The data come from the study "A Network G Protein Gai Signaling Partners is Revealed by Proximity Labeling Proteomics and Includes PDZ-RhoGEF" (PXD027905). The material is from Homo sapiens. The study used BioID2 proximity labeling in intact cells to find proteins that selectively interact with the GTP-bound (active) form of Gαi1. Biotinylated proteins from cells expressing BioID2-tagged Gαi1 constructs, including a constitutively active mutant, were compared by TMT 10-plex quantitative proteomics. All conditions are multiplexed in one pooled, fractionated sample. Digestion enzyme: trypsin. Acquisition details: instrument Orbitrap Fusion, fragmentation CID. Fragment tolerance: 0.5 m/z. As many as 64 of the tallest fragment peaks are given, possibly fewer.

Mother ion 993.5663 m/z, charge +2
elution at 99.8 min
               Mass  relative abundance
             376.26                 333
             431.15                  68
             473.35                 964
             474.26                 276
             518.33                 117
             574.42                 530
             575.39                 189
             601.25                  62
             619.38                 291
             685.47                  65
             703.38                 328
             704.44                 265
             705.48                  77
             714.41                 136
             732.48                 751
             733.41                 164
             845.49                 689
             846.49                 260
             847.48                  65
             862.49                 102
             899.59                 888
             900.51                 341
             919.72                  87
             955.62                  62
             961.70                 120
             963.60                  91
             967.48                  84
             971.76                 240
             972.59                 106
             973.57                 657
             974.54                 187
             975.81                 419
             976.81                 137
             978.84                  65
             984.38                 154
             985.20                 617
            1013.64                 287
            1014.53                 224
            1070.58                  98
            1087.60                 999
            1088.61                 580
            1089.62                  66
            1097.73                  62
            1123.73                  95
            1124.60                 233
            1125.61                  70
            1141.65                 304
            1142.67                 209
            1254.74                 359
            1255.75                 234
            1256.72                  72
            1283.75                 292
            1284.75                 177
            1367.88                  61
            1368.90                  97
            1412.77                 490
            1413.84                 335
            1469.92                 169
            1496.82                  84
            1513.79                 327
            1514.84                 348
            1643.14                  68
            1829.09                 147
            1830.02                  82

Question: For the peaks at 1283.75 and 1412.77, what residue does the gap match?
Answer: A residue mass of 129.04, that of glutamate (E), matches the observed gap of 129.02.

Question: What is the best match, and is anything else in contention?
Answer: (+229.16)-NSSTIIQNPVETPK(+229.16) (prob. 99%)

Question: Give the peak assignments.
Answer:
376.26: y1
431.15: b2
473.35: y2
474.26: y2 isotope
518.33: b3
574.42: y3
575.39: y3 isotope
601.25: b4-H2O
619.38: b4
685.47: y4-H2O
703.38: y4
714.41: b5-H2O
732.48: b5
733.41: b5 isotope
845.49: b6
846.49: b6 isotope
899.59: y6
900.51: y6 isotope
955.62: b7-H2O
973.57: b7
974.54: b7 isotope
984.38: precursor-H2O++
1013.64: y7
1014.53: y7 isotope
1070.58: b8-NH3
1087.60: b8
1088.61: b8 isotope
1123.73: y8-H2O
1124.60: y8-NH3
1125.61: y8-NH3 isotope
1141.65: y8
1142.67: y8 isotope
1254.74: y9
1255.75: y9 isotope
1283.75: b10
1284.75: b10 isotope
1367.88: y10
1412.77: b11
1413.84: b11 isotope
1496.82: b12-NH3
1513.79: b12
1514.84: b12 isotope
1643.14: y13